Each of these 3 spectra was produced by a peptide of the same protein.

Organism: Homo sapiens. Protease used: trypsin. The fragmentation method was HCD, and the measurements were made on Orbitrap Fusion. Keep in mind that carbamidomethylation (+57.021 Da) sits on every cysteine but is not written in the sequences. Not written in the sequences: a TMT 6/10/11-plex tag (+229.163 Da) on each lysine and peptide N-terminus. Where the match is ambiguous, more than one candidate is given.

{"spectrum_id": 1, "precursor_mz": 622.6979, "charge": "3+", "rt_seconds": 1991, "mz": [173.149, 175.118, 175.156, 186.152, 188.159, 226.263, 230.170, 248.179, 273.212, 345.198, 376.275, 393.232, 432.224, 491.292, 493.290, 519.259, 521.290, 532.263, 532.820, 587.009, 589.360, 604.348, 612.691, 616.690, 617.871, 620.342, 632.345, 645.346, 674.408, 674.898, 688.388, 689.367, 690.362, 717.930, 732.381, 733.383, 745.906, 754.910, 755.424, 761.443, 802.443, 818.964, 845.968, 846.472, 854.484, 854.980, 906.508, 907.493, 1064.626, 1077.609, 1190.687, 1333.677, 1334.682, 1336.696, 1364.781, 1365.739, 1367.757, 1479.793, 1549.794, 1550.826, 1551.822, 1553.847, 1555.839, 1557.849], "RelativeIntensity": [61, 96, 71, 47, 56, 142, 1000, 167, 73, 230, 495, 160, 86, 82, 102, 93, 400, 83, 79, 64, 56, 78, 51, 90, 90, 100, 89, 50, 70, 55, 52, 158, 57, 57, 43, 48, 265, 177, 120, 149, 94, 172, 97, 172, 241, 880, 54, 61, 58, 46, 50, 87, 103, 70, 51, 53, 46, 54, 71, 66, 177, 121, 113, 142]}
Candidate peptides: {"DSSLGLSKEDK": "99%"}
Assignments: y1 +K at 376.28 | y3 +ED at 620.34 | y5 +SK at 1064.63 | y5^2 at 532.82 | y6^2 +L at 589.36 | y7^2 +G at 617.87 | y8^2 +L at 674.41 | y9^2 +S at 717.93 | y10^2 +S at 761.44 | b1 +D at 345.20 | b2 +S at 432.22 | b3 +S at 519.26 | b4 +L at 632.35 | b5 +G at 689.37 | b6 +L at 802.44 | b9^2 +SKE at 688.39 | b10^2 +D at 745.91 | a4 at 604.35 | parent-18^3 at 616.69 | intact tag at 230.17

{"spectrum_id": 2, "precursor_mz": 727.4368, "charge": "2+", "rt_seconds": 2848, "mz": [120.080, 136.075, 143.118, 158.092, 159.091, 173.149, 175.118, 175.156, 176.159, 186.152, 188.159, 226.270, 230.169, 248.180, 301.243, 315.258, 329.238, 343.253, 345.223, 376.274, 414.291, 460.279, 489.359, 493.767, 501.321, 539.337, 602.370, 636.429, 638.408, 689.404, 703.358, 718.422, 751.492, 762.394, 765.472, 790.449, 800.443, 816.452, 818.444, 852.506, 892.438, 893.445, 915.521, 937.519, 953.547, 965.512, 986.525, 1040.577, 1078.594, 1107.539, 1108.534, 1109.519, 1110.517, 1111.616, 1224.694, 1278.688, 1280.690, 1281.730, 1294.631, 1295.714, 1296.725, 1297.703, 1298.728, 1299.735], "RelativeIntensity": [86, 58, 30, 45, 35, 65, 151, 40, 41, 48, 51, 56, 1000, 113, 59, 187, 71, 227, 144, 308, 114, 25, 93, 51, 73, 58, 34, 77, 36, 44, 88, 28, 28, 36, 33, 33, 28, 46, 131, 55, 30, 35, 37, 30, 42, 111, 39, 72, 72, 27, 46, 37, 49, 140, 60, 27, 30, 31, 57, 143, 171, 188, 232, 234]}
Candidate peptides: {"IASTSEFLK": "99%"}
Assignments: y1 +K at 376.27 | y2 +L at 489.36 | y3 +F at 636.43 | y4 +E at 765.47 | y5 +S at 852.51 | y6 +T at 953.55 | y7 +S at 1040.58 | y8 +A at 1111.62 | b1 +I at 343.25 | b2 +A at 414.29 | b3 +S at 501.32 | b4 +T at 602.37 | b5 +S at 689.40 | b6 +E at 818.44 | b7 +F at 965.51 | b8 +L at 1078.59 | a1 at 315.26 | a6 at 790.45 | a7 at 937.52 | immonium F at 120.08 | intact tag at 230.17

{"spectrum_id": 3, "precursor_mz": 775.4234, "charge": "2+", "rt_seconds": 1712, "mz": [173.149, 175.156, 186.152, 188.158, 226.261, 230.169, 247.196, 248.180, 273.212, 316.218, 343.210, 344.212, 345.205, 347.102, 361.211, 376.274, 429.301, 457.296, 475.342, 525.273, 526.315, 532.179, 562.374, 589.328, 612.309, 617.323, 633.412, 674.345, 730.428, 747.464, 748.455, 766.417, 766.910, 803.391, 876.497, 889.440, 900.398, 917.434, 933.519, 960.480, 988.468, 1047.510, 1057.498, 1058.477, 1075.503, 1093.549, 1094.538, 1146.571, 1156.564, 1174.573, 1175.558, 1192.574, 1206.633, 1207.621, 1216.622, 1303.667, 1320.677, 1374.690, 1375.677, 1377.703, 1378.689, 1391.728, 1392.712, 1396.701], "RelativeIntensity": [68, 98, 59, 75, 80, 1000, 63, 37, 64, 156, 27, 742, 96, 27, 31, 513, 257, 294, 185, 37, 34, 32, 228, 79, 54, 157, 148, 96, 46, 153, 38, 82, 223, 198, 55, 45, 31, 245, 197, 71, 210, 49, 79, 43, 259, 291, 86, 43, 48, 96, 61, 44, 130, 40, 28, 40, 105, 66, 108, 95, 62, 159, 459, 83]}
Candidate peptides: {"NICGENASVK": "99%"}
Assignments: y1 +K at 376.27 | y2 +V at 475.34 | y3 +S at 562.37 | y4 +A at 633.41 | y6 +EN at 876.50 | y7 +G at 933.52 | y8 +C at 1093.55 | y9 +I at 1206.63 | b1 +N at 344.21 | b2 +I at 457.30 | b3 +C at 617.32 | b4 +G at 674.35 | b5 +E at 803.39 | b6 +N at 917.43 | b7 +A at 988.47 | b8 +S at 1075.50 | b9 +V at 1174.57 | y5-17 at 730.43 | b6-17 at 900.40 | b8-18 at 1057.50 | b8-17 at 1058.48 | b9-18 at 1156.56 | a1 at 316.22 | a2 at 429.30 | a3 at 589.33 | a6 at 889.44 | a7 at 960.48 | a8 at 1047.51 | a9 at 1146.57 | parent-18^2 at 766.42 | parent-17^2 at 766.91 | internal-CGE at 347.10 | intact tag at 230.17

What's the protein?
Phosphatidylinositol 4-phosphate 3-kinase C2 domain-containing subunit alpha (PIK3C2A, O00443).